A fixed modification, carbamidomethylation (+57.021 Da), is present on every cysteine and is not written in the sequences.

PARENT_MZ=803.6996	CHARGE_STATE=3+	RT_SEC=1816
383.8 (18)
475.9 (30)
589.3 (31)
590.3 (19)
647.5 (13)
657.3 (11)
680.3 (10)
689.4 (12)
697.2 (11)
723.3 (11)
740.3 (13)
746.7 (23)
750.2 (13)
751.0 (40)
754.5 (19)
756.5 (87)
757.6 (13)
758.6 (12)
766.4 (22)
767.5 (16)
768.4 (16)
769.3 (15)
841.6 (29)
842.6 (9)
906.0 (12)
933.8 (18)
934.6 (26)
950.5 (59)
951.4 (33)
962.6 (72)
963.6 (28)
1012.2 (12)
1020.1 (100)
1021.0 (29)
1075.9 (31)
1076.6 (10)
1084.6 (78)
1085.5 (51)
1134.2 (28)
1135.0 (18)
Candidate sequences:
1. AAVEDGGQCEVNTQPSPNAAHTR, 0.99
Monoisotopic mass: 2408.0775 Da; Taxon: Trypanosoma cruzi; Measured neutral mass: 2408.077 Da; Residues whose order the peaks leave open: G7-Q8, C9-E10, N12-Q14, P15-S16, P17-R23
Peak identities:
| m/z | ion |
|---|---|
| 383.8 | y7++ |
| 475.9 | y9++ |
| 647.5 | y12++ |
| 657.3 | b13-H2O++ |
| 697.2 | y13++ |
| 756.5 | y21+++ |
| 766.4 | y7+ |
| 841.6 | y15++ |
| 933.8 | y17++ |
| 950.5 | y9+ |
| 951.4 | y9+ M+1 |
| 962.6 | y18++ |
| 1020.1 | y19++ |
| 1084.6 | y20++ |
| 1134.2 | y21++ |

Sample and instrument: The material is from Trypanosoma cruzi Dm28c. Experimental condition: strain: Dm28c; genotype: wild type. enzyme=trypsin. Run on LTQ Orbitrap XL ETD. The fragment scans are low resolution (about ±0.5 m/z).